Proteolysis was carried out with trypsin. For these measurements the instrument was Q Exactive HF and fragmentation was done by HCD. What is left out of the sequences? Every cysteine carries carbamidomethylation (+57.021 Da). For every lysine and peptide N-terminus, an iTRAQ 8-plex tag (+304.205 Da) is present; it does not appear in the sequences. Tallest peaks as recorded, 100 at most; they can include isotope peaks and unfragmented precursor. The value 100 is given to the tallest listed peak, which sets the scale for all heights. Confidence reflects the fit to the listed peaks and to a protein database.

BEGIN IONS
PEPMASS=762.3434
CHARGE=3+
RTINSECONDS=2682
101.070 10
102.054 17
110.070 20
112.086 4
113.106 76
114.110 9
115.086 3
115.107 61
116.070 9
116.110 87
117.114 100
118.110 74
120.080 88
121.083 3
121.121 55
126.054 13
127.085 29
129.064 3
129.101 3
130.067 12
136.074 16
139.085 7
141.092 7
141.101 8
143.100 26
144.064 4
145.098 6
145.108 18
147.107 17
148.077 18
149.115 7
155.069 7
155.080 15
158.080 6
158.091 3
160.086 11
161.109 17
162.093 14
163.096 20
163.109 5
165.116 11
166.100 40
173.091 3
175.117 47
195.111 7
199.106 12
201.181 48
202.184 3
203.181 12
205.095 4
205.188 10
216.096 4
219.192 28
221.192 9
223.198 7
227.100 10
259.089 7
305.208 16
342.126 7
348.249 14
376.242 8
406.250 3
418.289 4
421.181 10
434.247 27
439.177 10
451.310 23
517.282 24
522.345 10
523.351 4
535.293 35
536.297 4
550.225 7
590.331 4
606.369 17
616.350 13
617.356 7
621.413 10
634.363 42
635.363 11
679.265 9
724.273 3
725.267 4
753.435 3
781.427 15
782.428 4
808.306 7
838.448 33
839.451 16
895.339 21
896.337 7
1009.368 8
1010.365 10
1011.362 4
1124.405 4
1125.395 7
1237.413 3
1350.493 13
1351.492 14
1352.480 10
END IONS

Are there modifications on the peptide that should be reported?
No reportable modification.

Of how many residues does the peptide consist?
Peptide length = 17 residues.

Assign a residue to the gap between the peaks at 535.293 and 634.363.
Observed 99.070, residue mass 99.068, matched to valine (V).

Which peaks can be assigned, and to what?
117.114: reporter ion | 116.110: reporter ion | 113.106: reporter ion | 118.110: reporter ion | 115.107: reporter ion | 121.121: reporter ion | 175.117: y1 | 634.363: b3 | 535.293: b2 | 838.448: b5 | 434.247: b1 | 517.282: b2-H2O | 895.339: y7 | 606.369: a3 | 102.054: immonium E | 839.451: b5 isotope | 305.208: intact tag | 781.427: b4 | 1351.492: y11 isotope | 1350.493: y11 | 616.350: b3-H2O | 635.363: b3 isotope | 1010.365: y8 isotope | 439.177: PPED internal | 421.181: y3 | 679.265: y5 | 114.110: reporter ion | 1009.368: y8 | 550.225: y4 | 342.126: PED internal | 617.356: b3-H2O isotope | 808.306: y6 | 896.337: y7 isotope | 112.086: immonium R-NH3 | 782.428: b4 isotope | 536.297: b2 isotope | 1011.362: y8 2nd isotope | 1124.405: y9 | 406.250: a1 | 158.091: y1-NH3 | 753.435: a4 | 724.273: y12++

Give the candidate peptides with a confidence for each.
- ETVFGPPEDNSEEEMDR: almost certain